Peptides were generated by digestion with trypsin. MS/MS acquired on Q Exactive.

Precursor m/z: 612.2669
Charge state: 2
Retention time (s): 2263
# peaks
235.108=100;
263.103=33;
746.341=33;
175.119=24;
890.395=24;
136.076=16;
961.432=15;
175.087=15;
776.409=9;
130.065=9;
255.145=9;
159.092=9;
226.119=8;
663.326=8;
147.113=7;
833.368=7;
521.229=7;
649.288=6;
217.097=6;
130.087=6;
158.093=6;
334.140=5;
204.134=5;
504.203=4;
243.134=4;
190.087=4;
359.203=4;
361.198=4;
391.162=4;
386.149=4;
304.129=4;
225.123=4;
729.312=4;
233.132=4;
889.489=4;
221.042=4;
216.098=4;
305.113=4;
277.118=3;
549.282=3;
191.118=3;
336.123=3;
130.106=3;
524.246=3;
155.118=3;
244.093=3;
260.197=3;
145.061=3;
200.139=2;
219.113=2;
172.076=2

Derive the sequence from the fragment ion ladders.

A neutral mass of 1222.519 Da follows from the precursor at m/z 612.2669 with charge 2+.

With water plus a proton (19.018) as the starting point, the y ladder from the C-terminus reads:
y1 175.119: +156.101 = R
y2 361.198: +186.079 = W
y3 521.229: +160.031 = C(+57.02)
y4 649.288: +128.059 = Q
y5 746.341: +97.053 = P
y6 833.368: +87.027 = S
y7 890.395: +57.027 = G
y8 961.432: +71.037 = A
Final y -> MH+: 262.09 = maybe D + F, or M + M; order not shown

Reading the b ions from the N-terminus, with a proton (1.007) as the start:
b2 263.103: +262.096 = maybe D + F, or M + M; order not shown
b3 334.140: +71.037 = A
b4 391.162: +57.022 = G

Putting the steps together: [262.096 Da]AGSPQC[+57.0215]WR. This is not a full sequence.

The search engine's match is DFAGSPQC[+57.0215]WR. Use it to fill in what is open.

The gap of 262.096 is DF, calculated 262.095.
Peptide mass: 1222.519 Da (calculated).

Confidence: 0.99
Assignments:
mz,ion
145.06,int GS
158.09,y(1)-17
159.09,Imm-W
175.12,y(1)
191.12,int FA-28
216.10,int AGS
219.11,int FA
226.12,int PQ
235.11,a(2)
263.10,b(2)
334.14,b(3)
361.20,y(2)
386.15,int PQC[+57.0215]
391.16,b(4)
504.20,y(3)-17
521.23,y(3)
649.29,y(4)
729.31,y(5)-17
746.34,y(5)
833.37,y(6)
890.40,y(7)
961.43,y(8)